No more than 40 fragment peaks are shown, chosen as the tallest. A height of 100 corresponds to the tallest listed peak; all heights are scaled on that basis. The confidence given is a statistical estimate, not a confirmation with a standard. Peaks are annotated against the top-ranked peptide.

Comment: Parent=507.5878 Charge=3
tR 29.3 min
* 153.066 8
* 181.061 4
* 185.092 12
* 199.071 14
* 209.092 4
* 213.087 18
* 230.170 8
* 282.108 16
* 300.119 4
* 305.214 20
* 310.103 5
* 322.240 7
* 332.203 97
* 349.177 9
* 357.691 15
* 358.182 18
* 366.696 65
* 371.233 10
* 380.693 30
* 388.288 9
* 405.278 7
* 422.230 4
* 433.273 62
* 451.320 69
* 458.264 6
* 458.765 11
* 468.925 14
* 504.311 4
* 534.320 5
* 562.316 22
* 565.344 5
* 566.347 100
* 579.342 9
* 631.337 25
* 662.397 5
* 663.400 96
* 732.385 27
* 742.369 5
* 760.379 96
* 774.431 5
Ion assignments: [(451.320, "y1 +K[+304.2071]"), (566.347, "y2 +D"), (663.400, "y3 +P"), (332.203, "y3^2"), (433.273, "b1 +[+304.2071]-Q"), (562.316, "b2 +E"), (774.431, "y4-H2O"), (631.337, "b3-H3PO4"), (760.379, "b4-H3PO4"), (405.278, "a1"), (534.320, "a2"), (185.092, "int PD-CO"), (213.087, "int PD"), (305.214, "whole tag")]
Sequence: [+304.2071]-QES[+79.9663]EPDK[+304.2071], probability 99%
PTMs: a TMTpro tag on the N-terminus, phosphorylation on S3 and a TMTpro tag on K7 | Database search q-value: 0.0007 | Protein's organism: Homo sapiens | Observed mass: 1519.742 Da | Stretches of unproven order: S3-E4

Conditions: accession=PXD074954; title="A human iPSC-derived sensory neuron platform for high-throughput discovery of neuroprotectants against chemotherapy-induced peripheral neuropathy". Sample: Homo sapiens. The sample: run type: fraction series; extract: Fe-NTA phosphopeptide enrichment; fraction: 19. The digest was prepared with trypsin. MS instrument: Orbitrap Ascend | fragmentation: HCD.